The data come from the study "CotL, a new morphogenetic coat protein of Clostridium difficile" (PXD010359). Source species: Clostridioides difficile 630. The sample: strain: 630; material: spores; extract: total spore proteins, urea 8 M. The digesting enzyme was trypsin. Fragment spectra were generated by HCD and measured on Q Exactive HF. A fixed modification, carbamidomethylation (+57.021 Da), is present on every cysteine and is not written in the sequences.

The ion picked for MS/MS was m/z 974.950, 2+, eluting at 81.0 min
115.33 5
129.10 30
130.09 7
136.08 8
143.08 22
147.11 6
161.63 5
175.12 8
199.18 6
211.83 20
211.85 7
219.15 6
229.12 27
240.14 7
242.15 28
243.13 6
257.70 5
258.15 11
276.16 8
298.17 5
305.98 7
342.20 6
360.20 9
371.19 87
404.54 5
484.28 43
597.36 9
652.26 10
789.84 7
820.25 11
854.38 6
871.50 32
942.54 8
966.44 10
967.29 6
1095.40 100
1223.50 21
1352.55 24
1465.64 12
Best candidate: (carb)-VVELLEKPACDCTDEK (prob. 90%)
Modified residues: carbamylation on the N-terminus
Source protein: Pyruvate:ferredoxin oxidoreductase (pfo, Q183B6)
Residues: 933-948
Taxon: Clostridioides difficile
Residues whose order the peaks leave open: P8-D11, C12-D14
Ions assigned: y1 = 147.11; y2 = 276.16; y5 = 652.26; y9 = 1095.40; y10 = 1223.50; y11 = 1352.55; y12 = 1465.64; y14²⁺ = 854.38; b1 = 143.08; b2 = 242.15; b3 = 371.19; b4 = 484.28; b5 = 597.36; y1-H2O = 129.10; y1-NH3 = 130.09; y2-H2O = 258.15; precursor-NH3²⁺ = 966.44; int. VE = 229.12; int. EL = 243.13; int. VEL = 342.20